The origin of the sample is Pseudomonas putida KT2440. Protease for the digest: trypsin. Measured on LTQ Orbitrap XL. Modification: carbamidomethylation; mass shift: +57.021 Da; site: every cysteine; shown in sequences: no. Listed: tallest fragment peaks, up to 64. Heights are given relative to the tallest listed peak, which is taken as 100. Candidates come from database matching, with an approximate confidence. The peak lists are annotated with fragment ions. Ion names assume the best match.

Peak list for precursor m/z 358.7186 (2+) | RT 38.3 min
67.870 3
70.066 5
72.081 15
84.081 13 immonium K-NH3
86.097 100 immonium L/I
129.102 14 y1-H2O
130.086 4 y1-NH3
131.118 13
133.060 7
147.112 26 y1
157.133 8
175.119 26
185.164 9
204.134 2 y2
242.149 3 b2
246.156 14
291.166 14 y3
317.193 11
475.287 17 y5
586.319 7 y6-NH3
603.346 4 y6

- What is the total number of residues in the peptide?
  Peptide length = 7 residues.

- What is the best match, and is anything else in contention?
  LQAISGK (0.99)

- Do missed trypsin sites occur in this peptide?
  There are none.

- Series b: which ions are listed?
  b2.

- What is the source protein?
  ATPase (PP_0919, Q88PD1), residues 93 to 99.

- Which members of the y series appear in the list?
  y1, y2, y3, y5 and y6.